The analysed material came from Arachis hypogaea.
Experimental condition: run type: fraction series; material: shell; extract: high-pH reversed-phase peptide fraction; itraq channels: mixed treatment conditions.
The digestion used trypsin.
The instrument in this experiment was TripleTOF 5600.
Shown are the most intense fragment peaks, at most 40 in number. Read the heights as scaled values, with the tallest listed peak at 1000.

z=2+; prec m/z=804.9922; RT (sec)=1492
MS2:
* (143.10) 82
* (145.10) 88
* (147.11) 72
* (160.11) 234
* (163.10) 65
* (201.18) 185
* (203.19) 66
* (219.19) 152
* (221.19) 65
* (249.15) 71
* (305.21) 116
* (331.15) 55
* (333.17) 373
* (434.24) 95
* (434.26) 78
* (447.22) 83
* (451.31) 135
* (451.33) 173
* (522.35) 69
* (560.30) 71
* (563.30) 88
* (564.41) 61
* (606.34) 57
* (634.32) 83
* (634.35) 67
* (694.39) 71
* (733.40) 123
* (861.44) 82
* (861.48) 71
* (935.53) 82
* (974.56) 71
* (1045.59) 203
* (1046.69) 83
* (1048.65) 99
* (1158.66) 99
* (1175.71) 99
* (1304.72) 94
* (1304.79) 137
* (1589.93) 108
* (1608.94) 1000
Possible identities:
1. [iTRAQ8plex]-EEAVQLALK[iTRAQ8plex] (confidence 99%)
Modified residues: an iTRAQ 8-plex tag on the N-terminus and an iTRAQ 8-plex tag on K9; Chemical formula: C58[13C]14H125N17[15N]2O21; Precursor error: -0.6 ppm; Intensity explained: 24%; Observed mass: 1607.970 Da; Residues the ladder does not order: Q5-L6
Interpreted peaks: 451.33 -> y1 +K[iTRAQ8plex], 564.41 -> y2 +L, 1046.69 -> y7, 1175.71 -> y8 +E, 434.26 -> b1 +[iTRAQ8plex]-E, 563.30 -> b2 +E, 634.32 -> b3 +A, 733.40 -> b4 +V, 974.56 -> b6 +QL, 1045.59 -> b7 +A, 1158.66 -> b8 +L, 606.34 -> a3